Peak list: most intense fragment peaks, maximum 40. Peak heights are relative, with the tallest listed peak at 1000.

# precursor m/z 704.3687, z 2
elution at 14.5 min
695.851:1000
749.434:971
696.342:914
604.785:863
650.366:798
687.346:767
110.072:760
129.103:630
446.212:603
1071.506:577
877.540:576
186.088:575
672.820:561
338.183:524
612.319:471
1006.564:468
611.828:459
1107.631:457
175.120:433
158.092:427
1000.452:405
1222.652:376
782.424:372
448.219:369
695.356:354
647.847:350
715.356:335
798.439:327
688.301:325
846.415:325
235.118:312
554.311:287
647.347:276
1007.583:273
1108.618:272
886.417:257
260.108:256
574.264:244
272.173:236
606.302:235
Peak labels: 175.12 [y1 +R], 338.18 [y2 +Y], 650.37 [y5 +NVV], 749.43 [y6 +V], 877.54 [y7 +K], 1006.56 [y8 +E], 1107.63 [y9 +T], 554.31 [y9 2+], 1222.65 [y10 +D], 611.83 [y10 2+], 647.35 [y11 2+ +A], 186.09 [b2 +NA], 158.09 [a2], 695.36 [precursor-H2O 2+], 695.85 [precursor-NH3 2+], 647.85 [y11 2+ isotope]
Candidates, best first:
* NADTEKVNVVYR, 99%
Chemical formula: C60H98N18O21; Calculated monoisotopic mass: 1406.7154 Da; Mass error: +5.3 ppm; Share of listed intensity explained: 44%; Bond coverage: 9 of 11; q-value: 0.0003; Measured neutral mass: 1406.723 Da

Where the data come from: The specimen is from Desulfofundulus sp. TPOSR. Sample conditions: strain: TPOSR (DSM 110707); genome: GCF_011393055.1; material: cells; treatment: lactate (20 mM) as electron donor; time: mid-exponential phase. The proteins had been digested by trypsin. Fragmentation by HCD; spectra measured on Orbitrap Exploris 480.